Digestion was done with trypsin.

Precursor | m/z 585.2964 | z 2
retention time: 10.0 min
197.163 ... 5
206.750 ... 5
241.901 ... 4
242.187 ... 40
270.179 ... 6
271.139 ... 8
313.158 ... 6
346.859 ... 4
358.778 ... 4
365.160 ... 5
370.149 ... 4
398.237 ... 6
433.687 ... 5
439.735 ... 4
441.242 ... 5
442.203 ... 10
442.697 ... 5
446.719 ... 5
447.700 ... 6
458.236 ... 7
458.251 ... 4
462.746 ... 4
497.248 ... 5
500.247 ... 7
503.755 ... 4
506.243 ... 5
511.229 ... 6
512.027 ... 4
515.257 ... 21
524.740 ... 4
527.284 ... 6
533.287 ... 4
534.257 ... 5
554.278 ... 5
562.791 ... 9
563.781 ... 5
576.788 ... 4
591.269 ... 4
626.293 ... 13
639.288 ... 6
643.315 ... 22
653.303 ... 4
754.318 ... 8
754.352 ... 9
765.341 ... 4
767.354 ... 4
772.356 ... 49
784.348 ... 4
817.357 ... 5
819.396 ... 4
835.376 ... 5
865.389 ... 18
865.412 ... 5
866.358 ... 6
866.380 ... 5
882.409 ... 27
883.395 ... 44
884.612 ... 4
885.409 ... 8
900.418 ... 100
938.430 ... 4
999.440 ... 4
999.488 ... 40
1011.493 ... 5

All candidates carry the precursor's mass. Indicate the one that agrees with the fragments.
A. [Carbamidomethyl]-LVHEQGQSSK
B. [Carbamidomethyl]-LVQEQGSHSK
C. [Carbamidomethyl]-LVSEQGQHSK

[Carbamidomethyl]-LVQEQGSHSK, labeled B.

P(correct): 85%
Fragment matches:
y4: 458.236
y5 +G: 515.257
y6 +Q: 643.315
y7 +E: 772.356
y8 +Q: 900.418
y9 +V: 999.488
y9^2: 500.247
b2 +[Carbamidomethyl]-LV: 270.179
b3 +Q: 398.237
b4 +E: 527.284
y5-H2O: 497.248
y6-NH3: 626.293
y6-H2O^2: 313.158
y7-H2O: 754.352
y8-H2O: 882.409
y8-NH3: 883.395
y8-NH3^2: 442.203
a2: 242.187
parent-NH3^2: 576.788